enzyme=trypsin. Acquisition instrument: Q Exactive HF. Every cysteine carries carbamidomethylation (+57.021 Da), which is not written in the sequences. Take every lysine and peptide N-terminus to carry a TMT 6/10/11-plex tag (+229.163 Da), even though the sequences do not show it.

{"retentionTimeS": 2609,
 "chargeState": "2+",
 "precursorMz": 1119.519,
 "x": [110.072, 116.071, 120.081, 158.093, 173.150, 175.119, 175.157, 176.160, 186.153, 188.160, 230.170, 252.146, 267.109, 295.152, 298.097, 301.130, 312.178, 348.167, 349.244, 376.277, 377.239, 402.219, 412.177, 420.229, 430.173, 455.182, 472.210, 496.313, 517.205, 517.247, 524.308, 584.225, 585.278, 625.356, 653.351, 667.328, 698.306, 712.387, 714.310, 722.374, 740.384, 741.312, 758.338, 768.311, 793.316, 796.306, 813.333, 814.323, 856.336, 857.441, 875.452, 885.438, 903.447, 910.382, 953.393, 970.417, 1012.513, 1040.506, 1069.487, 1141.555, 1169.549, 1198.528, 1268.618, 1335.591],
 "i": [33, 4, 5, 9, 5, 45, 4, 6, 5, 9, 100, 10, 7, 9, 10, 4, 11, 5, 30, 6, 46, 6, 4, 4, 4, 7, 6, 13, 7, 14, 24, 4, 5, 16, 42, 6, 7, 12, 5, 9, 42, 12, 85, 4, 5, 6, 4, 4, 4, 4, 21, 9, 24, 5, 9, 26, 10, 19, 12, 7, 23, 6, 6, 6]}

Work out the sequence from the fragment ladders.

With a charge of 2+, the precursor at m/z 1119.519 amounts to 2237.023 Da as a neutral molecule.

Starting from water plus a proton (19.018), the y series reads from the C-terminus:
y1 175.119: +156.101 = R
y2 312.178: +137.059 = H
y3 472.210: +160.032 = C(+57.02)
y? 758.338: +286.128 = a gap, left open
y? 970.417: +212.079 = a gap (could be D + P, in either order)
y? 1069.487: +99.070 = V
y? 1198.528: +129.041 = E
y? 1335.591: +137.063 = H
Last y ion to whole peptide (MH+): 902.44 = a gap, left open

b ladder from the N-terminus, baseline proton = 1.007:
b1 377.239: +376.232 = F with the terminal +229.16
b2 524.308: +147.069 = F
b3 653.351: +129.043 = E
b4 740.384: +87.033 = S
b5 903.447: +163.063 = Y
b6 1040.506: +137.059 = H
b7 1169.549: +129.043 = E
b8 1268.618: +99.069 = V

What the steps support is FFESYHEV(212.079 Da)(286.128 Da)CHR; they leave the rest open.

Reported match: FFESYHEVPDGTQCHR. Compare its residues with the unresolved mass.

212.079: PD, 212.080 by calculation
286.128: GTQ, 286.128 by calculation
Whole peptide: calculated 2237.016 Da, measured 2237.023.

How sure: 0.99
Peak labels:
m/z 230.170: tag ion
m/z 758.338: y6
m/z 377.239: b1
m/z 175.119: y1
m/z 653.351: b3
m/z 740.384: b4
m/z 110.072: imm(H)
m/z 349.244: a1
m/z 970.417: y8
m/z 524.308: b2
m/z 903.447: b5
m/z 1169.549: b7
m/z 875.452: a5
m/z 1040.506: b6
m/z 625.356: a3
m/z 496.313: a2
m/z 712.387: a4
m/z 741.312: y6-NH3
m/z 1069.487: y9
m/z 312.178: y2
m/z 1012.513: a6
m/z 298.097: int CH
m/z 158.093: y1-NH3
m/z 722.374: b4-H2O
m/z 885.438: b5-H2O
m/z 953.393: y8-NH3
m/z 295.152: y2-NH3
m/z 267.109: int HE
m/z 517.205: int ESYH
m/z 1141.555: a7
m/z 455.182: y3-NH3
m/z 1198.528: y10
m/z 472.210: y3
m/z 1268.618: b8
m/z 1335.591: y11
m/z 120.081: imm(F)
m/z 301.130: int YH
m/z 430.173: int YHE
m/z 856.336: y7-NH3